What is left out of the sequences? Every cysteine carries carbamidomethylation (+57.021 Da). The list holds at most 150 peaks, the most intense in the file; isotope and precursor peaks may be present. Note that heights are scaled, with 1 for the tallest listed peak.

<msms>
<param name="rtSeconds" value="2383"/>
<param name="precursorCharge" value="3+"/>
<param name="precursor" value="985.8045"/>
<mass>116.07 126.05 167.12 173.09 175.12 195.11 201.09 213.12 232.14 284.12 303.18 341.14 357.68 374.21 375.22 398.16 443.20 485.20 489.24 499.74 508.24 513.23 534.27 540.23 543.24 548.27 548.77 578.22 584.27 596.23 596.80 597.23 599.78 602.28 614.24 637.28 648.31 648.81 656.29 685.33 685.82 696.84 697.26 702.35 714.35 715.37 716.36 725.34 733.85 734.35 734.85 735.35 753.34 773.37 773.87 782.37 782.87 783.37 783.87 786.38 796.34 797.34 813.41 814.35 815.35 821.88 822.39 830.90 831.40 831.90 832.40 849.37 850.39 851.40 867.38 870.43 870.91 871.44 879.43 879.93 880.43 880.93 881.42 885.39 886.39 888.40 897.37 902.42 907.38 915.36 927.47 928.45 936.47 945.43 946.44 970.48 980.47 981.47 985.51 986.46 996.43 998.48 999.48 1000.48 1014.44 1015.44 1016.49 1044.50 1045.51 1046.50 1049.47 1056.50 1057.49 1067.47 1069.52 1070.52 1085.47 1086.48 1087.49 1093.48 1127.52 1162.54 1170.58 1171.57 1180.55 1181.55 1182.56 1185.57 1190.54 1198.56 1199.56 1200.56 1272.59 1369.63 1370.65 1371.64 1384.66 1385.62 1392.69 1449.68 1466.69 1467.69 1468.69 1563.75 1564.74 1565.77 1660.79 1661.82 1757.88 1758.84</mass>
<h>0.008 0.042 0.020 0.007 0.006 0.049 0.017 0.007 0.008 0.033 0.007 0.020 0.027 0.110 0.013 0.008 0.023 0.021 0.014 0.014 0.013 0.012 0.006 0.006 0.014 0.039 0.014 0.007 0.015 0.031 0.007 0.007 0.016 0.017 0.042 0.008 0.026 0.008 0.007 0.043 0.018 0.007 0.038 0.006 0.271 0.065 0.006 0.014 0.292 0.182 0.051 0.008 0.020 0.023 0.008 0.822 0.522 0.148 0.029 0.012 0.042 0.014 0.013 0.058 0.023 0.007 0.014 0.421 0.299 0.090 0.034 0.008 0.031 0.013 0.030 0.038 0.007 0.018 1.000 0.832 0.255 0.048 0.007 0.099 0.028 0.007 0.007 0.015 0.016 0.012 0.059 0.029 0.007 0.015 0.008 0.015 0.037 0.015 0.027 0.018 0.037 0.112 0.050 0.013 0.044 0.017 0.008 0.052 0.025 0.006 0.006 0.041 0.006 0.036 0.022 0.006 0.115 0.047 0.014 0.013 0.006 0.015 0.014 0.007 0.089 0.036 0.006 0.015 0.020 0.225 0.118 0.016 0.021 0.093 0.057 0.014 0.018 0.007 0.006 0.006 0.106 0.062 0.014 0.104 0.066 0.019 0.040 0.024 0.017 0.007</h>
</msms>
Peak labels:
mz,ion
167.12,PP-28 internal
173.09,a2
175.12,y1
195.11,PP internal
201.09,b2
232.14,y2
284.12,EPG internal
303.18,y3
341.14,PQD internal
357.68,y7^2
374.21,y4
375.22,y4+i
398.16,PGEGG internal
485.20,PGEGGS internal
489.24,y5
508.24,PPPSE internal
540.23,PPSEE internal
584.27,y12-18^2
637.28,PPPSEE internal
685.33,y14^2
685.82,y14^2+i
714.35,y7
733.85,y15^2
734.35,y15^2+i
734.85,y15^2+2i
735.35,y15^2+3i
773.37,y16-18^2
773.87,y16-18^2+i
782.37,y16^2
782.87,y16^2+i
783.37,y16^2+2i
783.87,y16^2+3i
813.41,y8
821.88,y17-18^2
822.39,y17-17^2
830.90,y17^2
831.40,y17^2+i
831.90,y17^2+2i
832.40,y17^2+3i
870.43,y9
870.91,y18-17^2
871.44,y9+i
879.43,y18^2
879.93,y18^2+i
880.43,y18^2+2i
880.93,y18^2+3i
897.37,b10-18
915.36,b10
927.47,y10
996.43,b11-18
1014.44,b11
1015.44,b11+i
1056.50,y11
1067.47,b12-18
1085.47,b12
1086.48,b12+i
1087.49,b12+2i
1170.58,y24-18^2
1180.55,b13-18
1181.55,b13-18+i
1182.56,b13-18+2i
1198.56,b13
1199.56,b13+i
1200.56,b13+2i
1272.59,y13
1369.63,y14
1370.65,y14+i
1371.64,y14+2i
1466.69,y15
1467.69,y15+i
1468.69,y15+2i
1563.75,y16
1564.74,y16+i
1660.79,y17
Proposed sequence: AEPGEGGSETVALPPPPPSEEGGVPQDAAGR [very high, 99%]
Modifications: none
Elemental formula: C125H195N35O48
Calculated mass: 2954.3894 Da
Mass error: +0.8 ppm
Intensity explained: 83%
Bonds covered: 20 of 30
Source protein: Testis-specific Y-encoded-like protein 1 (TSPYL1, Q9H0U9)
Protein positions: 47-77
Observed mass: 2954.392 Da

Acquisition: Taxonomy: Homo sapiens. Fragmented using HCD.